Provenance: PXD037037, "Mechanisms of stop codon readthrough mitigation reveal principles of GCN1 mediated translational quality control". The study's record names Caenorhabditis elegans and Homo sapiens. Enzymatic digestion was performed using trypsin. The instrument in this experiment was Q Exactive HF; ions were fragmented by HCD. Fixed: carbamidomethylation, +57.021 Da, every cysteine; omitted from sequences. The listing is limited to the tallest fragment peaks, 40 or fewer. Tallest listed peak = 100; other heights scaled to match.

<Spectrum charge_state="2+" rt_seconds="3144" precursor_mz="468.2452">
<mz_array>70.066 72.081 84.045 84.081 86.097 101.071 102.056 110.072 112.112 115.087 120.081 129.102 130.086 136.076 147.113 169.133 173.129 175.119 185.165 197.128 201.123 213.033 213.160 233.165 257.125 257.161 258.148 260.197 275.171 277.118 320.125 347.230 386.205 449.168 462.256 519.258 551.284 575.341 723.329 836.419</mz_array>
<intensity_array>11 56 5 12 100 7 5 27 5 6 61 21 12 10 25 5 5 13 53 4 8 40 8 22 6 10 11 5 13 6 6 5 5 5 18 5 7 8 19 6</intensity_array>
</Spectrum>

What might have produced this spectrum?
#1 VLGDFEQK 0.99

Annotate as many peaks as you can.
{"y1": 147.113, "y2": 275.171, "y4": 551.284, "y6": 723.329, "y7": 836.419, "b2": 213.160, "y1-18": 129.102, "y1-17": 130.086, "y2-18": 257.161, "y2-17": 258.148, "y3-18": 386.205, "a2": 185.165, "int(FE)": 277.118, "int(GDF)": 320.125, "int(GDFE)": 449.168, "Imm-V": 72.081, "Imm-E-18": 84.045, "Imm-K-17": 84.081, "Imm-L/I": 86.097, "Imm-Q": 101.071, "Imm-E": 102.056, "Imm-F": 120.081}

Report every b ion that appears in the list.
b2.

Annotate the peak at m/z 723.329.
m/z 723.329 = y6; the last 6 residues (GDFEQK), charge 1+.